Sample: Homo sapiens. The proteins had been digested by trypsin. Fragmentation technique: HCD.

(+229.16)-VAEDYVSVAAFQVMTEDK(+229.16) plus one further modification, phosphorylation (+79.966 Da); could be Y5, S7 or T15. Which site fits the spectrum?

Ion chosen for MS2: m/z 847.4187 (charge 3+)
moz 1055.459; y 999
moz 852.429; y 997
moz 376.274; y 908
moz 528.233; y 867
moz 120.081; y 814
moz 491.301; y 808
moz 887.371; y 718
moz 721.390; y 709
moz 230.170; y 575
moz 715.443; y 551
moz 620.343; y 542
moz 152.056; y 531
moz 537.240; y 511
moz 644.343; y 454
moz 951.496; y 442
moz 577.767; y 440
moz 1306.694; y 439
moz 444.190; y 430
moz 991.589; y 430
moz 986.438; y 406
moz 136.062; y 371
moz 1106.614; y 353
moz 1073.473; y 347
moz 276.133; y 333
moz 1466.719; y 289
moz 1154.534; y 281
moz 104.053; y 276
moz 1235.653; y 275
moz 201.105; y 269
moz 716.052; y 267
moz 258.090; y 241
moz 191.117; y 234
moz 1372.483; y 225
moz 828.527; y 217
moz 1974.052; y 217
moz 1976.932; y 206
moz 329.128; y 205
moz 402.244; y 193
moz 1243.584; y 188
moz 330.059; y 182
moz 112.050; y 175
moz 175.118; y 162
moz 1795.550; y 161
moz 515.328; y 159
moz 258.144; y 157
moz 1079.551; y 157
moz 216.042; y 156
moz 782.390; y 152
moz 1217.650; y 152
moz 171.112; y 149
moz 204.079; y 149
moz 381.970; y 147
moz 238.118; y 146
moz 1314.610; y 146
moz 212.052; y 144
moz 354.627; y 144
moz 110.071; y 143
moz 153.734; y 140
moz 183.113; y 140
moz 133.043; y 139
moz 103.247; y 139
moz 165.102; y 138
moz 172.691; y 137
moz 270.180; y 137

The peptide is (+229.16)-VAEDY(+79.97)VSVAAFQVMTEDK(+229.16); the site is Y5. A fit to b_5 at 887.371 and b_6 at 986.438 is obtained with Y5 and not with S7. What is seen for y_4 at 721.390, y_5 at 852.429 and b_5 at 887.371 fits Y5 and does not fit T15.

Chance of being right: 0.99
What each peak is: b_7-H2O (1055.459) | y_5 (852.429) | y_1 (376.274) | imm. F (120.081) | y_2 (491.301) | b_5 (887.371) | y_4 (721.390) | tag ion (230.170) | y_3 (620.343) | b_4 (644.343) | y_6 (951.496) | b_6 (986.438) | b_7 (1073.473) | FQ internal (276.133) | b_8-H2O (1154.534) | imm. M (104.053) | b_9 (1243.584) | SVA internal (258.144) | y_7 (1079.551) | imm. Y(ph) (216.042) | VA internal (171.112) | b_10 (1314.610)